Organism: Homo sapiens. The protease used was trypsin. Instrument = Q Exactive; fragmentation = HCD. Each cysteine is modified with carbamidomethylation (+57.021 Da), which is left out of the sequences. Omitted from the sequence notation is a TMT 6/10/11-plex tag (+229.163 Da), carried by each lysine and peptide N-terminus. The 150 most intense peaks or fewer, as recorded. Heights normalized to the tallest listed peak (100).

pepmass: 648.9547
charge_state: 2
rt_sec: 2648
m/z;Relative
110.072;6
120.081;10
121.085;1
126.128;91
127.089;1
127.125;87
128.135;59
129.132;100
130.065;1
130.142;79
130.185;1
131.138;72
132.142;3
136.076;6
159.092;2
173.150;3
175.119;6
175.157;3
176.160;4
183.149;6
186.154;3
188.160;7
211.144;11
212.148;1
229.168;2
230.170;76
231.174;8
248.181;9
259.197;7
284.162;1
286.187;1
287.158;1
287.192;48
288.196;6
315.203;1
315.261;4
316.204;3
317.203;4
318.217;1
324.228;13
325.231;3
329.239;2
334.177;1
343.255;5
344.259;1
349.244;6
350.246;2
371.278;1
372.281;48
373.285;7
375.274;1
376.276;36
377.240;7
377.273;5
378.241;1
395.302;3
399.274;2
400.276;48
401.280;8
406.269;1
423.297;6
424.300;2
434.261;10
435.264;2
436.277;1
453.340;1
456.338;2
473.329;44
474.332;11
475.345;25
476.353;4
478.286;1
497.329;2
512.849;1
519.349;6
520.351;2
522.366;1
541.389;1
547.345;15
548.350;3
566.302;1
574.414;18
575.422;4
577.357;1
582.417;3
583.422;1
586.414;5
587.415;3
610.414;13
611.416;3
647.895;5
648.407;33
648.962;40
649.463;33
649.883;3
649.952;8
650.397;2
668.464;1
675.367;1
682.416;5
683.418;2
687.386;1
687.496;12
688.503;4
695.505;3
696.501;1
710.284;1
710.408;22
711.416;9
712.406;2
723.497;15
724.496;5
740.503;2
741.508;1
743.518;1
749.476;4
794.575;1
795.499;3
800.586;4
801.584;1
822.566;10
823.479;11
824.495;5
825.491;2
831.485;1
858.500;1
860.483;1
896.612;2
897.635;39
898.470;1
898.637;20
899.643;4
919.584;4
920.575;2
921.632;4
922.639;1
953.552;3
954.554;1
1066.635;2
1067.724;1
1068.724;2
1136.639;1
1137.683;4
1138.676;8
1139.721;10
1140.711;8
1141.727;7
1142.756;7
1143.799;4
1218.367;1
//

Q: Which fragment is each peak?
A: 129.132 = tag reporter | 126.128 = tag reporter | 127.125 = tag reporter | 130.142 = tag reporter | 230.170 = intact tag | 131.138 = tag reporter | 128.135 = tag reporter | 400.276 = b2 | 372.281 = a2 | 287.192 = b1 | 897.635 = y6 | 376.276 = y1 | 475.345 = y2 | 898.637 = y6 M+1 | 574.414 = y3 | 723.497 = b5 | 324.228 = int(IPL) | 610.414 = b4 | 687.496 = y4 | 211.144 = int(IP) | 822.566 = b6 | 231.174 = intact tag M+1 | 401.280 = b2 M+1 | 373.285 = a2 M+1 | 259.197 = a1 | 423.297 = int(PLLV) | 288.196 = b1 M+1 | 183.149 = int(IP-28) | 724.496 = b5 M+1 | 476.353 = y2 M+1 | 688.503 = y4 M+1 | 899.643 = y6 M+2 | 921.632 = b7 | 575.422 = y3 M+1 | 800.586 = y5 | 582.417 = a4 | 695.505 = a5 | 611.416 = b4 M+1 | 132.142 = tag reporter M+1 | 325.231 = int(IPL) M+1 | 497.329 = b3 | 424.300 = int(PLLV) M+1 | 922.639 = b7 M+1 | 801.584 = y5 M+1 | 522.366 = int(PLLVV) | 212.148 = int(IP) M+1 | 794.575 = a6 | 583.422 = a4 M+1

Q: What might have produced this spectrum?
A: GIPLLVVK
Probability correct: 99%
Probably mixed in: FGLYLPK, 2+, precursor 648.41. Ions: 434.261 = b2 | 473.329 = y2 | 547.345 = b3 | 586.414 = y3 | 710.408 = b4 | 749.476 = y4 | 919.584 = y6